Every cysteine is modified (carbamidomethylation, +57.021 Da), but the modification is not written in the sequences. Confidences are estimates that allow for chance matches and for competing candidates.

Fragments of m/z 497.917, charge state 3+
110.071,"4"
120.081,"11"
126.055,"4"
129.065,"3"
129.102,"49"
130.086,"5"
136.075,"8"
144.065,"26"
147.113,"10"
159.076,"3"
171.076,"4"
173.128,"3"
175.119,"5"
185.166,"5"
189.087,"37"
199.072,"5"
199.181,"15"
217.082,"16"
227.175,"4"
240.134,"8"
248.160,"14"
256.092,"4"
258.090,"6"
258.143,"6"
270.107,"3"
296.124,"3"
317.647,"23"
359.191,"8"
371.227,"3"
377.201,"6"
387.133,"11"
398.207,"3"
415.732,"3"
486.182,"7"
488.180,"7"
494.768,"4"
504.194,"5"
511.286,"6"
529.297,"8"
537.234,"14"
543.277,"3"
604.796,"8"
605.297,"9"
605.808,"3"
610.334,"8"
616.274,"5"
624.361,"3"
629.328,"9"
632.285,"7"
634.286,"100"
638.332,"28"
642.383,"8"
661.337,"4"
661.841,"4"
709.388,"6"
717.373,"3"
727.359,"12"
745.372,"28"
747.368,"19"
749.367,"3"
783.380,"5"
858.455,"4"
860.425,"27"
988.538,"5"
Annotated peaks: y1 147.113, y2 248.160, y3 377.201, y4 537.234, y5 634.286, y5 2+ 317.647, y6 747.368, y11 2+ 638.332, b2 217.082, b5 504.194, b6 632.285, b7 745.372, b8 858.455, y1-H2O 129.102, y1-NH3 130.086, y3-H2O 359.191, y5-H2O 616.274, y11-H2O 2+ 629.328, b2-H2O 199.072, b3-H2O 256.092, b5-H2O 486.182, b7-H2O 727.359, a2 189.087, a7 717.373, internal TG 159.076, internal LL-CO 199.181, internal LL 227.175, internal EK-H2O 240.134, internal PC 258.090, internal EK 258.143, internal EKL 371.227, internal PCE 387.133, internal PCET 488.180
Match: DTGTEKLLPCETK
Confidence: near certain, 99%
PTMs: only the fixed ones; Measured neutral mass: 1490.729 Da; Stretches of unproven order: D1-T2, G3-E5

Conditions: Sample conditions: run type: standard. The fragments were produced by HCD. Origin: chemical peptide synthesis.